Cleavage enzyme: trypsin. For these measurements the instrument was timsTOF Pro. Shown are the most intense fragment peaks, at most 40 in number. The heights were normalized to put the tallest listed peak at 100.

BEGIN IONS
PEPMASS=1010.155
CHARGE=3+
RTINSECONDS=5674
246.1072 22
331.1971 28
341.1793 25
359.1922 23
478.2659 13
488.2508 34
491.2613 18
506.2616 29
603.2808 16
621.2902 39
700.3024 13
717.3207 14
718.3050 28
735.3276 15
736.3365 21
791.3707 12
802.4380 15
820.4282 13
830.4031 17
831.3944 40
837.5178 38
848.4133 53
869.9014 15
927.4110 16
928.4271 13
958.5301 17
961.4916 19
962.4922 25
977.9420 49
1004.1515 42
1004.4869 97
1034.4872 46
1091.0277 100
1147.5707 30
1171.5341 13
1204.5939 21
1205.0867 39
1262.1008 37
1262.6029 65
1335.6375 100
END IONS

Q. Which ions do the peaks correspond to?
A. {"491.2613": "y4", "791.3707": "y7", "869.9014": "y15²⁺", "927.4110": "y16²⁺", "977.9420": "y17²⁺", "1034.4872": "y18²⁺", "1091.0277": "y19²⁺", "1147.5707": "y20²⁺", "1204.5939": "y21²⁺", "1262.1008": "y22²⁺", "1335.6375": "y23²⁺", "246.1072": "b3", "359.1922": "b4", "506.2616": "b5", "621.2902": "b6", "735.3276": "b7", "848.4133": "b8", "961.4916": "b9", "1205.0867": "b22²⁺", "341.1793": "b4-H2O", "488.2508": "b5-H2O", "603.2808": "b6-H2O", "717.3207": "b7-H2O", "718.3050": "b7-NH3", "830.4031": "b8-H2O", "831.3944": "b8-NH3", "331.1971": "a4", "478.2659": "a5", "1004.1515": "prec-H2O³⁺", "1004.4869": "prec-NH3³⁺", "1262.6029": "y22²⁺ M+1"}

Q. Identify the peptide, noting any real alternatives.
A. SGTIFDNIIITDSVQ(deam)RAEEFGNETWGK
Confidence: good

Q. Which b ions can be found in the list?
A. b3, b4, b5, b6, b7, b8, b9 and b22.

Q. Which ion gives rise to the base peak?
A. The annotation at m/z 1091.0277 is y19²⁺, which stands for the last 19 residues (IITDSVQRAEEFGNETWGK), charge 2+.